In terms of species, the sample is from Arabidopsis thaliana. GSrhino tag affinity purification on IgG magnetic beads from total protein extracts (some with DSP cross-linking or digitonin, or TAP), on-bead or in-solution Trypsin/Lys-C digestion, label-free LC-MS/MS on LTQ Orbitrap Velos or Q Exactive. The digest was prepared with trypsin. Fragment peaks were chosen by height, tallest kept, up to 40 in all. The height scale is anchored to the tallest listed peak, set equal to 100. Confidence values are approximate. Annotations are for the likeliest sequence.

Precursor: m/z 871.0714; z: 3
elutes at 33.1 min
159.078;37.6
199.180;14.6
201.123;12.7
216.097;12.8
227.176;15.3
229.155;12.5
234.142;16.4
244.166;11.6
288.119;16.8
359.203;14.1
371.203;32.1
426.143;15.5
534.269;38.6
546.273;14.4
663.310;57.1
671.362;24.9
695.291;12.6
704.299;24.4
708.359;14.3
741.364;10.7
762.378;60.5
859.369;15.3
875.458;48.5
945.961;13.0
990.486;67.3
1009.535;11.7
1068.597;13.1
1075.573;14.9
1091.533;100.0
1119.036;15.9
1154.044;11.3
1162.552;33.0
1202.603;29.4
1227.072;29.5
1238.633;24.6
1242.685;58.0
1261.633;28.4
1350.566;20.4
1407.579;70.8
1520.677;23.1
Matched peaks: 234.142 = y2 | 371.203 = y3 | 534.269 = y4 | 663.310 = y5 | 762.378 = y6 | 875.458 = y7 | 990.486 = y8 | 1091.533 = y9 | 546.273 = y9++ | 1261.633 = y11 | 1119.036 = y19++ | 1162.552 = y20++ | 1227.072 = y21++ | 159.078 = b2 | 288.119 = b3 | 859.369 = b8 | 1350.566 = b12 | 1407.579 = b13 | 704.299 = b13++ | 1520.677 = b14 | 1154.044 = y20-NH3++ | 695.291 = b13-H2O++ | 216.097 = TN internal
Best candidate: SAESFAEHFTNEGLTDLVEYHSK
Confidence: 99%
PTMs: none | Share of listed intensity explained: 72% | Bonds covered: 14 of 22 | Neutral mass: 2610.192 Da | Order not shown by the fragments: S1-A2, F5-H8, F9-E12, S22-K23